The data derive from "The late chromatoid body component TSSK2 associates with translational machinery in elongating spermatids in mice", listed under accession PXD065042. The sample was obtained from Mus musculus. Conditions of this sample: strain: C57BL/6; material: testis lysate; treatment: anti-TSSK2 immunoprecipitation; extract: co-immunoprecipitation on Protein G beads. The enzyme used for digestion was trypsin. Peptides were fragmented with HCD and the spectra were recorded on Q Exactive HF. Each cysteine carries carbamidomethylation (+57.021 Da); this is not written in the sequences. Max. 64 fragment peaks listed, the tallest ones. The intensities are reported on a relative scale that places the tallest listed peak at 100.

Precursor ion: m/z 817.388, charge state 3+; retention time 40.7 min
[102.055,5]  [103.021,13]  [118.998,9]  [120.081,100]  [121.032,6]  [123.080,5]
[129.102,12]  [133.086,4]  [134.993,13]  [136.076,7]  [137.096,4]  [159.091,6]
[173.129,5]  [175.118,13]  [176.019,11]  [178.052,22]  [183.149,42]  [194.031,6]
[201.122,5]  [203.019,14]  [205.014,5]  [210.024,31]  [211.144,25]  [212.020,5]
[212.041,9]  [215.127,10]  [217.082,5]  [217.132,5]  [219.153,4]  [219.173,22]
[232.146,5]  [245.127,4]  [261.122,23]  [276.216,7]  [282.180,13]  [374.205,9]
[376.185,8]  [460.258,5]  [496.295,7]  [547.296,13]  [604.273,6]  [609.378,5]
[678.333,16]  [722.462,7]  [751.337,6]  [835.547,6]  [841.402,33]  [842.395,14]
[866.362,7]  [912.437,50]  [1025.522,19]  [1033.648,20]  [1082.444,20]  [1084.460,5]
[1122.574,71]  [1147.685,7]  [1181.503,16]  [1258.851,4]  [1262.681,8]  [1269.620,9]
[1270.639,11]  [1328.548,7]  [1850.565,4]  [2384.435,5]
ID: LSCKDFDSEVFPIAYMSWVR - near certain, 99%
Molecular formula: C112H164N26O32S2; Explained intensity: 58%; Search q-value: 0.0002; From protein: Immunoglobulin heavy variable V15-2 (Ighv15-2, A0A0A6YX72); Protein positions: 39-58; Order taken from the database: L1-S2, C3-K4, S8-E9, W18-V19
Marked peaks:
* 120.081 = imm F
* 1122.574 = y9+
* 912.437 = y7+
* 183.149 = internal PI-CO
* 841.402 = y6+
* 211.144 = internal PI
* 1082.444 = b9+
* 1025.522 = y8+
* 1181.503 = b10+
* 678.333 = y5+
* 547.296 = y4+
* 175.118 = y1+
* 282.180 = internal PIA
* 1269.620 = y10+
* 376.185 = internal EVF
* 136.076 = imm Y
* 866.362 = b7+
* 159.091 = imm W
* 604.273 = b5+
* 751.337 = b6+
* 102.055 = imm E
* 173.129 = a2+
* 217.082 = internal SE
* 201.122 = b2+
* 460.258 = y3+
* 245.127 = b4++